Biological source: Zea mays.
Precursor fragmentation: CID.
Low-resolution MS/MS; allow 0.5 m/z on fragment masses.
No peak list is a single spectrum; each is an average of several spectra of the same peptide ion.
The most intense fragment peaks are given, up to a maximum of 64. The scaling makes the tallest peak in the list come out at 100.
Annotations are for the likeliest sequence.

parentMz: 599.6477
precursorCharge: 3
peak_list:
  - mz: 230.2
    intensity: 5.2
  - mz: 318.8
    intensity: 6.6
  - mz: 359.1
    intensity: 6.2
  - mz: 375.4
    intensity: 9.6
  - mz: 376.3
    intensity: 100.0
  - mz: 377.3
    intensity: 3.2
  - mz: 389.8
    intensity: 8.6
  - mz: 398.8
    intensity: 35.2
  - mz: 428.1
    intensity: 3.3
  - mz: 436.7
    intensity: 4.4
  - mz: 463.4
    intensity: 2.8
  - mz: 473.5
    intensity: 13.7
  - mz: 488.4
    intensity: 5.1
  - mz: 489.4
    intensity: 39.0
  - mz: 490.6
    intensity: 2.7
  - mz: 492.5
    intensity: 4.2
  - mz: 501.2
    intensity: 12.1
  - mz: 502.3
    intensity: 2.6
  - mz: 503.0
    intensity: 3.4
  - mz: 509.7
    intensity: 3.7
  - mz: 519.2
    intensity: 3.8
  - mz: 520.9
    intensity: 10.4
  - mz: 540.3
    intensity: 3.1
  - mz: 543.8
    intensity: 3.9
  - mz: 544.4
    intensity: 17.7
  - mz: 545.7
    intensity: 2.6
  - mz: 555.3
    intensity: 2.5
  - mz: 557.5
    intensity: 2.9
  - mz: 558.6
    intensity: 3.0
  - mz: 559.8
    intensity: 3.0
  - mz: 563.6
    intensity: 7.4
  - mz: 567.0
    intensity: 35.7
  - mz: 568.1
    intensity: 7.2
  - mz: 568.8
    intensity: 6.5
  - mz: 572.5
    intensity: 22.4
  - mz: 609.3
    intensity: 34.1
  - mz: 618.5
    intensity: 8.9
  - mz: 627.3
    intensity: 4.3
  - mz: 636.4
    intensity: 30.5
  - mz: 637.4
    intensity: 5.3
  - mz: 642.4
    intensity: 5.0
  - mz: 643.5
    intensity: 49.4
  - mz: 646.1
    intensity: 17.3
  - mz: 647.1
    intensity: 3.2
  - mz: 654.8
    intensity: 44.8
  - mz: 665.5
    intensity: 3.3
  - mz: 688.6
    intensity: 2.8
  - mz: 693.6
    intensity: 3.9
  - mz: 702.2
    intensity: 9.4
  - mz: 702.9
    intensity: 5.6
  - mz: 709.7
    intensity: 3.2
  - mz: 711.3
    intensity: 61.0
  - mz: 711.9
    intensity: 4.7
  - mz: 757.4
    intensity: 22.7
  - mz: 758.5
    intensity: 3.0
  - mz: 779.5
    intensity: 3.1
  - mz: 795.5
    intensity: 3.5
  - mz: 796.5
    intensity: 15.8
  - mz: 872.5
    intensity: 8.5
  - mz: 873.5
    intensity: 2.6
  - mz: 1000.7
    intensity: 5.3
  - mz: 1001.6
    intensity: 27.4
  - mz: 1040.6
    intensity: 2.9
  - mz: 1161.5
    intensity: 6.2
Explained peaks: 376.3 y1; 489.4 y2; 636.4 y3; 318.8 y3²⁺; 796.5 y4; 398.8 y4²⁺; 1040.6 y6; 520.9 y6²⁺; 627.3 y8²⁺; 473.5 b3; 544.4 b4; 643.5 b5; 757.4 b6; 872.5 b7; 1001.6 b8; 501.2 b8²⁺; 654.8 b10²⁺; 711.3 b11²⁺; 779.5 y4-NH3; 572.5 b9-H2O²⁺; 646.1 b10-H2O²⁺; 702.2 b11-H2O²⁺; 618.5 y8-H2O²⁺ or y3-H2O; 377.3 y1+i; 637.4 y3+i; 758.5 b6+i; 873.5 b7+i
Peptide: [TMT6plex]-SGVAVNDEC[Carbamidomethyl]M[Oxidation]LK[TMT6plex]
Match confidence: 99%
PTMs: a TMT 6/10/11-plex tag on the N-terminus, carbamidomethylation on C9, oxidation on M10 and a TMT 6/10/11-plex tag on K12; Chemical formula: C69[13C]8H131N17[15N]2O25S2; Monoisotopic mass: 1795.9214 Da; Share of listed intensity explained: 72%; Backbone bonds with an ion: 9 of 11; Taxon: Zea mays; Order taken from the database: S1-V3